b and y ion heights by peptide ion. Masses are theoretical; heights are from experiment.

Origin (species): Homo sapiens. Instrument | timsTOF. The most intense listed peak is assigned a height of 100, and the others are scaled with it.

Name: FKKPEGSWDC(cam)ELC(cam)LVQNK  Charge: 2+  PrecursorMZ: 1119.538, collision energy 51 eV
261.156	42	y2
389.214	38	y3
404.266	100	b3
601.367	53	y5
630.361	75	b5
761.397	45	y6
874.482	40	y7
960.494	46	b8
1075.521	44	b9
1608.714	10	y13

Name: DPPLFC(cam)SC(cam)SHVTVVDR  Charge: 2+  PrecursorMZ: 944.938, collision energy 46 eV
290.146	40	y2
310.140	73	b3
389.214	49	y3
423.224	100	b4
488.283	57	y4
570.292	51	b5
589.330	42	y5
817.355	57	b7
912.490	34	y8
1159.552	80	y10
1319.583	33	y11
1500.661	52	b13

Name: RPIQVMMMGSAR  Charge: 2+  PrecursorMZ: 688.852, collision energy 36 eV
390.210	100	y4
594.372	53	b5
652.291	91	y6
725.413	91	b6
783.331	25	y7
856.453	93	b7
987.494	62	b8
1010.458	99	y9
1044.515	94	b9
1123.542	57	y10
1202.584	26	b11
1220.595	41	y11

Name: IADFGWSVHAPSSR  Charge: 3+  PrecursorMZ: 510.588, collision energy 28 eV
349.183	33	y3
420.720	20	y8++
446.236	100	y4
447.224	49	b4
517.273	64	y5
542.270	28	y10++
542.764	56	b10++
615.804	65	y11++
654.332	58	y6
673.318	60	y12++
708.836	46	y13++
753.400	60	y7
840.432	32	y8
1230.601	15	y11

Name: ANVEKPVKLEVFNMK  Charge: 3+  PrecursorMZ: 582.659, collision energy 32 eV
285.156	81	b3
392.196	82	y3
414.198	45	b4
539.265	60	y4
602.842	62	y10++
604.356	93	b11++
638.333	51	y5
731.410	100	y12++
738.414	73	b7
767.376	67	y6
780.945	70	y13++
880.460	85	y7
1008.555	65	y8

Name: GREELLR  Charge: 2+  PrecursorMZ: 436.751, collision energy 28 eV
288.203	71	y2
343.172	68	b3
401.287	42	y3
472.215	100	b4
530.330	31	y4
585.299	87	b5
659.372	71	y5
698.383	90	b6

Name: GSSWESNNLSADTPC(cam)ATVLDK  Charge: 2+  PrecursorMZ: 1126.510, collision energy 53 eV
375.224	100	y3
474.292	86	y4
575.340	92	y5
634.247	71	b6
646.377	39	y6
748.290	36	b7
806.408	24	y7
862.333	42	b8
903.460	49	y8
975.417	53	b9
1004.508	53	y9
1119.535	39	y10
1190.572	68	y11
1248.513	62	b12
1277.604	46	y12

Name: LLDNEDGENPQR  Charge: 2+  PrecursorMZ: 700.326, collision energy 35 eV
303.178	73	y2
400.230	100	y3
456.245	63	b4
514.273	76	y4
585.288	65	b5
643.316	65	y5
700.315	66	b6
700.337	79	y6
815.364	98	y7
944.407	91	y8
1058.450	92	y9
1173.477	87	y10

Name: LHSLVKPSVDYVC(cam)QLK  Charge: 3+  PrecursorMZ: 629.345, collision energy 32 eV
251.150	25	b2
338.182	61	b3
451.266	36	b4
481.295	38	b9++
538.809	32	b10++
548.286	27	y4
550.335	15	b5
604.803	38	y10++
620.340	25	b11++
647.354	30	y5
668.850	90	y11++
669.874	12	b12++
718.384	29	y12++
774.926	35	y13++
810.418	19	y6
813.919	29	b14++
818.442	100	y14++
925.445	44	y7
1024.513	19	y8
1111.545	26	y9
1208.598	24	y10

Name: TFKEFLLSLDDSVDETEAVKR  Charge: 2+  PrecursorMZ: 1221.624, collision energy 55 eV
402.282	25	y3
473.319	45	y4
506.261	100	b4
766.413	36	b6
832.452	24	y7
879.497	32	b7
1133.580	25	y10
1194.641	13	b10

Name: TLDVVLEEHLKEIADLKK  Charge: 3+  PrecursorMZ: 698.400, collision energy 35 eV
330.166	62	b3
388.292	34	y3
429.234	34	b4
528.303	13	b5
574.356	22	y5
726.906	47	y12++
783.448	65	y13++
832.983	63	y14++
882.517	75	y15++
940.030	100	y16++
996.572	23	y17++
1036.531	27	b9
1057.662	20	y9

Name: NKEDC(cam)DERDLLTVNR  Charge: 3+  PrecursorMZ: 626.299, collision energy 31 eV
372.188	73	b3
388.230	87	y3
558.312	100	y9++
753.354	68	y12++
762.272	12	b6
817.876	61	y13++

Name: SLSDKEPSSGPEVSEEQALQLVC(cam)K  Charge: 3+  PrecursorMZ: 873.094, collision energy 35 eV
307.143	33	y2
406.212	38	y3
480.271	78	y8++
494.733	40	b10++
519.296	81	y4
531.277	65	b5
544.792	6	y9++
607.780	61	b12++
647.354	60	y5
652.829	51	y11++
657.315	51	b13++
660.320	63	b6
700.831	54	b14++
702.364	51	y12++
760.439	44	y6
765.352	50	b15++
829.873	28	b16++
831.476	100	y7
844.405	37	b8
887.438	38	y16++
893.903	67	b17++
929.421	44	b18++
930.954	31	y17++
931.437	37	b9
959.534	62	y8
979.480	45	y18++
985.963	30	b19++
988.458	38	b10
1085.511	31	b11
1088.577	32	y9
1106.534	62	b21++
1108.049	42	y20++
1156.069	59	b22++
1209.079	35	y22++
1214.554	15	b12
1217.620	40	y10
1304.651	35	y11